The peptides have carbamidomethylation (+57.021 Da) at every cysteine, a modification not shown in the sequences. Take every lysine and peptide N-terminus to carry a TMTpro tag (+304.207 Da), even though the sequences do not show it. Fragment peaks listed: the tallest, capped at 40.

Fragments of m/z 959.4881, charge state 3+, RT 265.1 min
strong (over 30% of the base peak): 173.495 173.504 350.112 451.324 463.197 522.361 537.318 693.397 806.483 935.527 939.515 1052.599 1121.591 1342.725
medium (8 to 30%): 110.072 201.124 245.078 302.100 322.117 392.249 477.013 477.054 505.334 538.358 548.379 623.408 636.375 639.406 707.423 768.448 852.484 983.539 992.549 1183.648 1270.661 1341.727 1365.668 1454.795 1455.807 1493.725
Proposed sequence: SIMGLEGEDEGAISMLSDNTAK
Estimated probability: 99%
Chemical formula: C108[13C]14H204N26[15N]4O44S2 | Precursor mass error: -0.5 ppm | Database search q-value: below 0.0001 | Organism: Mus musculus
Peaks accounted for: 451.32 y(1) | 935.53 b(6) | 806.48 b(5) | 939.52 y(6) | 1121.59 b(8) | 693.40 b(4) | 522.36 y(2) | 1052.60 y(7) | 505.33 b(2) | 1493.73 b(12) | 636.38 b(3) | 302.10 GED internal | 623.41 y(3) | 1455.81 y(11) 13C | 1365.67 b(10) | 1183.65 y(8) | 992.55 b(7) | 1454.80 y(11) | 245.08 ED internal | 392.25 b(1) | 852.48 y(5) | 201.12 IS internal

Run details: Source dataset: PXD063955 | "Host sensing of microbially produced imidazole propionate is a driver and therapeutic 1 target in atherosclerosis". The specimen is from Mus musculus. Protease: trypsin. Instrument: Orbitrap Fusion; fragmentation: HCD.